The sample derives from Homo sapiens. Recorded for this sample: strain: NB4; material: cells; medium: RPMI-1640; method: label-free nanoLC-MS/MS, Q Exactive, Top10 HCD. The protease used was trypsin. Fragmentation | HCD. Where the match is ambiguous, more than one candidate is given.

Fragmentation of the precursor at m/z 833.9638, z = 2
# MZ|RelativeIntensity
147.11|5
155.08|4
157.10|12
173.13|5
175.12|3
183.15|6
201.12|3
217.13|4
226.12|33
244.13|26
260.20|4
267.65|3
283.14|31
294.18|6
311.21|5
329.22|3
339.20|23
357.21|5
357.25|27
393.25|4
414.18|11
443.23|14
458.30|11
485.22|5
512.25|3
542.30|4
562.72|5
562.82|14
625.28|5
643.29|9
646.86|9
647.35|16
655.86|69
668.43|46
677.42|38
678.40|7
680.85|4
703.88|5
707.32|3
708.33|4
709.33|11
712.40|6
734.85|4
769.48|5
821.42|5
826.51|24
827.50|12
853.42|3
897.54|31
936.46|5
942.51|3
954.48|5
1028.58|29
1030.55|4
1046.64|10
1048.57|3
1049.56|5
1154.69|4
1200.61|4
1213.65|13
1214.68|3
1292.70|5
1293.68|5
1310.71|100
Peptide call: [Carbamyl]-ISLPGQMAGTPITPLK
Est. probability: 99%
Error: +0.4 ppm
Matched intensity: 72%
Protein: Golgi reassembly-stacking protein 2 (GORASP2, Q9H8Y8)
Location: 213-228
Observed mass: 1665.913 Da
Order taken from the database: G5-Q6, P11-I12
Matched peaks: 147.11 y1; 155.08 internal-PG; 157.10 b1; 173.13 internal-SL-CO; 201.12 internal-SL; 226.12 b2-H2O; 244.13 b2; 260.20 y2; 283.14 internal-PGQ; 329.22 a3; 339.20 b3-H2O; 357.21 b3; 357.25 y3; 414.18 internal-PGQM; 458.30 y4; 485.22 internal-PGQMA; 646.86 y13-H2O^2; 647.35 y13-NH3^2; 655.86 y13^2; 668.43 y6; 703.88 y14-NH3^2; 712.40 y14^2; 769.48 y7; 826.51 y8; 897.54 y9; 1028.58 y10; 1213.65 y12; 1292.70 y13-H2O; 1293.68 y13-NH3; 1310.71 y13